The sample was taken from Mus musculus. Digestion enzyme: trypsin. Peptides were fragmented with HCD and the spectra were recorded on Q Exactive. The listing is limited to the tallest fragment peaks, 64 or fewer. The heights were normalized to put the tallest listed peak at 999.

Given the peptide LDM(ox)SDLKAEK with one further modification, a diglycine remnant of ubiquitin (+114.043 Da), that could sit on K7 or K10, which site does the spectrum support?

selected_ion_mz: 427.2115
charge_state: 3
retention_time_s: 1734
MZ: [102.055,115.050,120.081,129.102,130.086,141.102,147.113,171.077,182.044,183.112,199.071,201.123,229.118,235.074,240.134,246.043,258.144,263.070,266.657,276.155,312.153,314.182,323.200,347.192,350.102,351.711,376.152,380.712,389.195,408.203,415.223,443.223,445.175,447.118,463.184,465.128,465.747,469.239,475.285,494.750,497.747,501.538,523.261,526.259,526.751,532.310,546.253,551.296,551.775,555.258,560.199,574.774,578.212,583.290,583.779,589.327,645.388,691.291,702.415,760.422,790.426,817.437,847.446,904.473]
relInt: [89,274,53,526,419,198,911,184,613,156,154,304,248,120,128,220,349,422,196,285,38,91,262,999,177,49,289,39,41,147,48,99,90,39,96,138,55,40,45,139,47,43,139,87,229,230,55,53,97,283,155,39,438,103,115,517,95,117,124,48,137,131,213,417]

Ion(s) y1 at 147.113, y2 at 276.155 and y3 at 347.192: match for K7, no match for K10. The modification is placed on K7, which gives LDM(ox)SDLK(gg)AEK.

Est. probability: 99%
Ions assigned:
147.113 → y1 +K
276.155 → y2 +E
347.192 → y3 +A
589.327 → y4 +K(gg)
702.415 → y5 +L
351.711 → y5^2
817.437 → y6 +D
904.473 → y7 +S
526.259 → y8^2 +M(ox)
583.779 → y9^2 +D
229.118 → b2 +LD
376.152 → b3 +M(ox)
463.184 → b4 +S
578.212 → b5 +D
691.291 → b6 +L
129.102 → y1-H2O
130.086 → y1-NH3
258.144 → y2-H2O
551.775 → y9-CH4SO^2
574.774 → y9-H2O^2
312.153 → b3-CH4SO
445.175 → b4-H2O
560.199 → b5-H2O
201.123 → a2
235.074 → internal-M(ox)S
263.070 → internal-DM(ox)
314.182 → internal-K(gg)A
350.102 → internal-DM(ox)S
443.223 → internal-K(gg)AE
465.128 → internal-DM(ox)SD
102.055 → E immonium